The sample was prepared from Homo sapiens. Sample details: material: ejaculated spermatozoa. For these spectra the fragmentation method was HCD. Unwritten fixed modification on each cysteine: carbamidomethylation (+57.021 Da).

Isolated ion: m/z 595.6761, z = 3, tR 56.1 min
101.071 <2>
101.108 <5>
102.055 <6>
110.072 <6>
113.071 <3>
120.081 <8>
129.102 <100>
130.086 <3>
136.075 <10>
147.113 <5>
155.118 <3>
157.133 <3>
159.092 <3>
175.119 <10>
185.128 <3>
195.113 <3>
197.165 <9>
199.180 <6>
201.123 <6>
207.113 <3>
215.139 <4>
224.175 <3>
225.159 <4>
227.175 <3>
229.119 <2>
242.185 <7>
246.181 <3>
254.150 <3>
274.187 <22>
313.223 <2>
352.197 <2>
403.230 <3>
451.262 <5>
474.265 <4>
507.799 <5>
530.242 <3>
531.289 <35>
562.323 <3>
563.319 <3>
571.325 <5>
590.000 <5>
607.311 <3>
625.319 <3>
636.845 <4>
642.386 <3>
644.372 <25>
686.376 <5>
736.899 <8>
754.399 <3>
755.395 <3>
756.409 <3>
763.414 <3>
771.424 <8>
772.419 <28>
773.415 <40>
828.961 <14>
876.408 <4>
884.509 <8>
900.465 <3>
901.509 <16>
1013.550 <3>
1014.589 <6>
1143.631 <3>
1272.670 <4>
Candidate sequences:
1. KLATVEELKEIGAEVR, 99%
Chemical formula: C78H137N21O26 | Bonds covered: 15 of 15 | Protein: Pyruvate dehydrogenase E1 component subunit alpha, testis-specific form, mitochondrial (PDHA2, P29803) | Location: 326-341 | Protein's organism: Homo sapiens | Precursor neutral mass: 1784.006 Da | Order not fixed by the main ion series: none
Fragment assignments:
101.071 <2> = none
101.108 <5> = a1
102.055 <6> = immonium E
110.072 <6> = none
113.071 <3> = none
120.081 <8> = none
129.102 <100> = none
130.086 <3> = none
136.075 <10> = none
147.113 <5> = none
155.118 <3> = none
157.133 <3> = int(LA-CO)
159.092 <3> = none
175.119 <10> = y1
185.128 <3> = int(LA)
195.113 <3> = none
197.165 <9> = none
199.180 <6> = none
201.123 <6> = int(TV)
207.113 <3> = none
215.139 <4> = none
224.175 <3> = b2-H2O
225.159 <4> = b2-NH3
227.175 <3> = none
229.119 <2> = int(VE)
242.185 <7> = b2
246.181 <3> = none
254.150 <3> = none
274.187 <22> = y2
313.223 <2> = b3
352.197 <2> = none
403.230 <3> = y3
451.262 <5> = y8 2+
474.265 <4> = y4
507.799 <5> = y9 2+
530.242 <3> = none
531.289 <35> = y5
562.323 <3> = b10-H2O 2+
563.319 <3> = y10-H2O 2+
571.325 <5> = b10 2+
590.000 <5> = parent-NH3 3+
607.311 <3> = none
625.319 <3> = none
636.845 <4> = y11 2+
642.386 <3> = b6
644.372 <25> = y6
686.376 <5> = y12 2+
736.899 <8> = y13 2+
754.399 <3> = b7-NH3
755.395 <3> = y7-H2O
756.409 <3> = none
763.414 <3> = y14-H2O 2+
771.424 <8> = b7
772.419 <28> = y14 2+
773.415 <40> = y7
828.961 <14> = y15 2+
876.408 <4> = none
884.509 <8> = b8
900.465 <3> = none
901.509 <16> = y8
1013.550 <3> = none
1014.589 <6> = y9
1143.631 <3> = y10
1272.670 <4> = y11